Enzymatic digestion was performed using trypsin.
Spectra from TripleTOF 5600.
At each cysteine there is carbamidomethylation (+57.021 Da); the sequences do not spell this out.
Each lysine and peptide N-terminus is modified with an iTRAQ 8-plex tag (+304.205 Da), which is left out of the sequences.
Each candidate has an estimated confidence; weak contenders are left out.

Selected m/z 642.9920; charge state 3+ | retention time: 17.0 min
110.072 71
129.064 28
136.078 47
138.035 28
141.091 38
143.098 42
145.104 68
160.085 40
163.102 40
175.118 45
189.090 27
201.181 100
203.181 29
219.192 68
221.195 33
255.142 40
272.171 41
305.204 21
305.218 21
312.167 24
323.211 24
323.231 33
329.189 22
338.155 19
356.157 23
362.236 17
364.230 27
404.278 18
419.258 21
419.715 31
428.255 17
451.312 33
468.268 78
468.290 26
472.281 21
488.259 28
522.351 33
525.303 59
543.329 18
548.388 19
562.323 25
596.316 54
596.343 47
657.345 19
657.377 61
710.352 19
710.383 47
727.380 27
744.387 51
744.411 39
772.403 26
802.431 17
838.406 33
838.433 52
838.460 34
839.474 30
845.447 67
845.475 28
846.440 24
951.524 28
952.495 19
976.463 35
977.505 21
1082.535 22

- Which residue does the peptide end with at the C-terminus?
  R = arginine.

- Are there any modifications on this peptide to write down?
  No, none to report.

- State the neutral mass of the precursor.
  It is 1925.954 Da, since (m/z − 1.00728) × 3 gives that value.

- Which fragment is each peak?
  [(175.118, "y1"), (272.171, "y2"), (472.281, "y4"), (543.329, "y5"), (657.377, "y7"), (329.189, "y7²⁺"), (744.411, "y8"), (845.447, "y9"), (468.268, "b1"), (525.303, "b2"), (596.343, "b3"), (710.383, "b4"), (838.433, "b5"), (951.524, "b6"), (255.142, "y2-NH3"), (727.380, "y8-NH3"), (657.345, "y13-H2O²⁺"), (136.078, "Y immonium")]

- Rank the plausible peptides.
  YGANQLMTSGGAVTPR
Reliability: almost certain

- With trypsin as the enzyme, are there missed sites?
  Missed sites: 0.